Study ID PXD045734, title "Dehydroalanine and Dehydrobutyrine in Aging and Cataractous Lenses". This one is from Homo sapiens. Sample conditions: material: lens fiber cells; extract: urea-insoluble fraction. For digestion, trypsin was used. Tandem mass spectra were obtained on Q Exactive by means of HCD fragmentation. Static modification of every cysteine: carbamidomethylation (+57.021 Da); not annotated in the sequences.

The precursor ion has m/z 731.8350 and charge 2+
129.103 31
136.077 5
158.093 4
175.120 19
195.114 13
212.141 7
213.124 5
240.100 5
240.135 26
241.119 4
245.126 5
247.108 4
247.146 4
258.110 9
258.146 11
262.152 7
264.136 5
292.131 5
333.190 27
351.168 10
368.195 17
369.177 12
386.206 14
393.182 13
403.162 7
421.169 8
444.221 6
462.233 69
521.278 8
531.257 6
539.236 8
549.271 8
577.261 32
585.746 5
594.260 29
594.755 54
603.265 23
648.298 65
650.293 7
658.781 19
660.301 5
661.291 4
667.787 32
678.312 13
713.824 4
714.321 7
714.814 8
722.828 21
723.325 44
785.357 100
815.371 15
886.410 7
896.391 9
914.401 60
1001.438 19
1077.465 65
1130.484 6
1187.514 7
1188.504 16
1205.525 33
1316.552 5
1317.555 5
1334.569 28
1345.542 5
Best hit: KEQYEHADEASR [secure, 99%]
Mods: none; Calculated monoisotopic mass: 1461.6484 Da; Backbone bonds with an ion: 11 of 11; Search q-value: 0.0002; Source protein: Filensin (BFSP1, Q12934); Observed mass: 1461.655 Da; Order taken from the database: none
Peak labels: 175.120: y1, 262.152: y2, 333.190: y3, 462.233: y4, 577.261: y5, 648.298: y6, 785.357: y7, 393.182: y7^2, 914.401: y8, 1077.465: y9, 539.236: y9^2, 1205.525: y10, 603.265: y10^2, 1334.569: y11, 667.787: y11^2, 258.146: b2, 386.206: b3, 549.271: b4, 678.312: b5, 815.371: b6, 886.410: b7, 1001.438: b8, 1130.484: b9, 158.093: y1-NH3, 245.126: y2-NH3, 444.221: y4-H2O, 896.391: y8-H2O, 1187.514: y10-H2O, 1188.504: y10-NH3, 594.260: y10-H2O^2, 594.755: y10-NH3^2, 1316.552: y11-H2O, 658.781: y11-H2O^2, 240.135: b2-H2O, 241.119: b2-NH3, 368.195: b3-H2O, 369.177: b3-NH3, 531.257: b4-H2O, 660.301: b5-H2O, 661.291: b5-NH3, 521.278: a4, 722.828: precursor-H2O^2, 723.325: precursor-NH3^2, 240.100: EQ-H2O internal, 258.110: EQ internal, 264.136: QY-CO internal, 292.131: QY internal, 136.077: immonium Y, 1317.555: y11-H2O iso1